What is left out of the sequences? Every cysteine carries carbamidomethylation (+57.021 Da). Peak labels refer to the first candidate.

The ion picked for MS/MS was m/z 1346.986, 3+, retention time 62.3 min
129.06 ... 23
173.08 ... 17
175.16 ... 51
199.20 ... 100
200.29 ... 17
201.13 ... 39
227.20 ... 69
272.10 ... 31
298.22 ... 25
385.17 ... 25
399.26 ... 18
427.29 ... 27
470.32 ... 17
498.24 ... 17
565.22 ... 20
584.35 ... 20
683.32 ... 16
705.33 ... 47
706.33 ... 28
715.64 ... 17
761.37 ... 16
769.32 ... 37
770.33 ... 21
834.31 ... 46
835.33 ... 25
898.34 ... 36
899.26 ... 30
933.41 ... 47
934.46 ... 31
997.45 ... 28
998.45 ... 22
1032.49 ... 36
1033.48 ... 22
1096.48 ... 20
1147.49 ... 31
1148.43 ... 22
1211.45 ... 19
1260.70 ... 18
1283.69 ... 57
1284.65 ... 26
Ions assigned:
y(1)+	175.16
y(4)+	565.22
y(6)+	769.32
y(6)++	385.17
y(7)+	898.34
y(8)+	997.45
y(9)+	1096.48
y(10)+	1211.45
b(2)+	227.20
b(3)+	298.22
b(4)+	427.29
b(5)+	498.24
y(2)-H2O+	272.10
b(12)-H2O+	1283.69
a(2)+	199.20
a(4)+	399.26
a(5)+	470.32
y(6)+ M+1	770.33
y(8)+ M+1	998.45
Call: LIAEAM(ox)DKVGKEGVITVEDGTGLQDELDVVEGM(ox)QFDR
Assignment confidence: strong, 90%
Modifications: oxidation on M6 and oxidation on M33 | Theoretical neutral mass: 4037.9449 Da | Share of listed intensity explained: 53% | Cleavages seen: 11 of 36 | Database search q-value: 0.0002 | Protein: Chaperonin GroEL (groEL, P0A6F7) | Protein positions: 161-197 | Precursor neutral mass: 4037.936 Da | Stretches of unproven order: M6-L27, G32-M33, Q34-D36

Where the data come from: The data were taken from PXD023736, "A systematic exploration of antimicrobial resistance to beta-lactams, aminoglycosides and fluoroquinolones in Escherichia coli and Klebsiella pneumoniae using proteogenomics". This one is from Escherichia coli. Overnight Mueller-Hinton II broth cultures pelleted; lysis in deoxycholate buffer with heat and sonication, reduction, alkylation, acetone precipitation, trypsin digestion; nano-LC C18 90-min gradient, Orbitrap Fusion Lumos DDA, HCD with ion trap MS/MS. Sample details: material: cell pellet; medium: Mueller-Hinton II broth; time: overnight culture. Proteins were digested with trypsin. Instrument and fragmentation method: Orbitrap Fusion Lumos, HCD. Fragments were measured at unit resolution, so match them within 0.5 m/z.